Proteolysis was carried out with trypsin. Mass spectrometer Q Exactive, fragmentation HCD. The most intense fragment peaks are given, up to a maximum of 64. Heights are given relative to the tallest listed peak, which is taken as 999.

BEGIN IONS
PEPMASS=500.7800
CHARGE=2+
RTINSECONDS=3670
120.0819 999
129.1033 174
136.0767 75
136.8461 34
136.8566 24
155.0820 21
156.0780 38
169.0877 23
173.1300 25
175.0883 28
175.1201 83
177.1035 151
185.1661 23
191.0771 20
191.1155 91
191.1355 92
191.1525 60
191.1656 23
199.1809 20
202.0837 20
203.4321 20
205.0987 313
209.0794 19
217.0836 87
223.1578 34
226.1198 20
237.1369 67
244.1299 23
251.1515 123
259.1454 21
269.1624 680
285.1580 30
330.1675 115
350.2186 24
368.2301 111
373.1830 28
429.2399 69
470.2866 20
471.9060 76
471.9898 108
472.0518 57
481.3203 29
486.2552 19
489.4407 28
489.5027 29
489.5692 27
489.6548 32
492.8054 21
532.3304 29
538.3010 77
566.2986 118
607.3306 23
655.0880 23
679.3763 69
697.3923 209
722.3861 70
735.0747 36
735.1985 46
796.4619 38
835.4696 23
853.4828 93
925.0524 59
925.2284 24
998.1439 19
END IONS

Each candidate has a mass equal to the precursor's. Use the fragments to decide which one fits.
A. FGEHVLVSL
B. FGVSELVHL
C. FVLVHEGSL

Option B, FGVSELVHL.

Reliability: secure, 99%
Annotated peaks:
y2 +HL 269.1624
y3 +V 368.2301
y4 +L 481.3203
y6 +SE 697.3923
y7 +V 796.4619
y8 +G 853.4828
b2 +FG 205.0987
y2-H2O 251.1515
y3-H2O 350.2186
y6-H2O 679.3763
y8-H2O 835.4696
a2 177.1035
int(SE) 217.0836
int(GVS-H2O) 226.1198
int(VH) 237.1369
int(GVS) 244.1299
int(SEL) 330.1675
int(VSEL) 429.2399
imm F 120.0819